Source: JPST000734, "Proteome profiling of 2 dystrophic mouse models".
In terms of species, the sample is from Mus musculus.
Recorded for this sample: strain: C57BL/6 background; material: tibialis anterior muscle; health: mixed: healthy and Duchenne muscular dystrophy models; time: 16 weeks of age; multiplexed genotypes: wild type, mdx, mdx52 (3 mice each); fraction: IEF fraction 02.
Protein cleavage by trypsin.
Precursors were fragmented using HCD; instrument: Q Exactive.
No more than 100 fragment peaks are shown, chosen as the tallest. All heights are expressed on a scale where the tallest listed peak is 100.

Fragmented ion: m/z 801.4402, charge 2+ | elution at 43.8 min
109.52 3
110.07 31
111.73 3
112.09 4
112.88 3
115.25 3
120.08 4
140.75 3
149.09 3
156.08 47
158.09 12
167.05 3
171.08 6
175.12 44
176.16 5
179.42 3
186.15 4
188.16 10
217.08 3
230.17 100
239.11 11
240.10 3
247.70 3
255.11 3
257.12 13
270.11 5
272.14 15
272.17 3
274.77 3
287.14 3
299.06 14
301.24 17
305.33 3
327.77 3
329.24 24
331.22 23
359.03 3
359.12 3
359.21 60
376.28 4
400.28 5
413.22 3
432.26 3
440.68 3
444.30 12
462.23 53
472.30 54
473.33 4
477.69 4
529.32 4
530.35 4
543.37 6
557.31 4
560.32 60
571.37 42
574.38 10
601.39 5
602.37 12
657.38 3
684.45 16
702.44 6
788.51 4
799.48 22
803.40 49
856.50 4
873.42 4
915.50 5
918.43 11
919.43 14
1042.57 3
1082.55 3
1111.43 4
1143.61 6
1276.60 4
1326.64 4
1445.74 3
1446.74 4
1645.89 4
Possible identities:
- (+229.16)-ELVLN(+0.98)GADTAVNR - 99%
Modifications: a TMT 6/10/11-plex tag on the N-terminus and deamidation on N5
Formula: C65[13C]4H117N18[15N]O24
Calculated monoisotopic mass: 1600.8623 Da
Matched intensity: 57%
Bonds covered: 9 of 12
Source protein: Probable E3 ubiquitin-protein ligase HERC4 (Herc4, Q6PAV2)
Residues: 878-890
Taxon: Mus musculus
Neutral mass: 1600.866 Da
Stretches of unproven order: A7-D8, A10-N12
Assigned peaks: 175.12 y1, 560.32 y5, 803.40 y8, 918.43 y9, 359.21 b1, 472.30 b2, 571.37 b3, 684.45 b4, 799.48 b5, 856.50 b6, 1042.57 b8, 1143.61 b9, 158.09 y1-NH3, 272.14 y2-NH3, 331.22 a1, 444.30 a2, 543.37 a3, 217.08 int DT, 359.12 int N(+0.98)GAD, 112.09 imm. R-NH3, 230.17 intact tag